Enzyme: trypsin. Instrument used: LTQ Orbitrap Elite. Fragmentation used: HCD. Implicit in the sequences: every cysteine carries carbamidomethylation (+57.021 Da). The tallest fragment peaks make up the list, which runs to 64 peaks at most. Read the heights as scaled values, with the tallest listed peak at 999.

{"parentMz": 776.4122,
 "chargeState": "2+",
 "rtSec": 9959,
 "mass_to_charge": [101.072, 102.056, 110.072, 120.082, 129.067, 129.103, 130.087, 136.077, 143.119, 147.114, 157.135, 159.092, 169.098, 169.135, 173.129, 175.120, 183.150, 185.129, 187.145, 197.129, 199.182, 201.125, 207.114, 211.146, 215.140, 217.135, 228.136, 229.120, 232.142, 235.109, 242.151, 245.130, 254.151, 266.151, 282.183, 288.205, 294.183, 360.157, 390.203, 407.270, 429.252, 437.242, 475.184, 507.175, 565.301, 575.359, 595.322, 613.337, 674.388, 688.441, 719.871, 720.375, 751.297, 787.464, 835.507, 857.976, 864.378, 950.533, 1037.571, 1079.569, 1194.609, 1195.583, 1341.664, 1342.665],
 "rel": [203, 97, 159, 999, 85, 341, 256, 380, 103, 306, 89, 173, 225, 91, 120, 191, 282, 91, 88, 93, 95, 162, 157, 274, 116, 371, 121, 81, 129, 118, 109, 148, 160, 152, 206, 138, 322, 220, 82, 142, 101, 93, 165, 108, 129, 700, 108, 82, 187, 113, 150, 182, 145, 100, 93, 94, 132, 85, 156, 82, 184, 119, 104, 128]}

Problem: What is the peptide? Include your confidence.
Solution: LPFDDEFIPALFK
Conf.: 99%

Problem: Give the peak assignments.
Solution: 102.06: immonium E, 120.08: immonium F, 129.10: y_1-H2O, 130.09: y_1-NH3, 147.11: y_1, 183.15: a_2, 211.15: b_2, 282.18: internal IPA, 294.18: y_2, 360.16: internal PFD, 390.20: internal EFI, 407.27: y_3, 429.25: internal FIPA, 475.18: internal PFDD, 507.18: internal FDDE, 575.36: y_5, 688.44: y_6, 719.87: y_12++, 720.38: y_12++ isotope, 751.30: internal PFDDEF, 835.51: y_7, 864.38: b_7, 1079.57: y_9, 1194.61: y_10, 1341.66: y_11, 1342.67: y_11 isotope

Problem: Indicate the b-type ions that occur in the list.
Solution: b2 and b7.